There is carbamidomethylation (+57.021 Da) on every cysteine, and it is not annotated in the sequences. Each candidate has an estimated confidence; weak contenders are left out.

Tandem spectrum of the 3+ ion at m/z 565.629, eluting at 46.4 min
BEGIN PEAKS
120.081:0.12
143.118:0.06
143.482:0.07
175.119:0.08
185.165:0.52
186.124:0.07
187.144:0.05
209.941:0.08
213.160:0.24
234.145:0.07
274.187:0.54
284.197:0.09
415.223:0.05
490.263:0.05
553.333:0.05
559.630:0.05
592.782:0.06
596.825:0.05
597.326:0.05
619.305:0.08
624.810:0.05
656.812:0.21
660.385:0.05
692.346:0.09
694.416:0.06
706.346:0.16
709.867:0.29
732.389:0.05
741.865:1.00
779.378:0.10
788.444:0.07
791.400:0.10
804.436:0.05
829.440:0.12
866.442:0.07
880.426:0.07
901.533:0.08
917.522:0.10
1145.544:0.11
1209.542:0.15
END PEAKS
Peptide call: not identified

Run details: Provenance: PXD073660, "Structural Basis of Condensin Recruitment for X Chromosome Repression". Species sampled: Caenorhabditis elegans. Conditions of this sample: treatment: BS3 cross-linking; dose: 0.5 mM BS3; extract: in-gel trypsin digest of cross-linked bands. The protease here was trypsin. Data were collected on Orbitrap Ascend.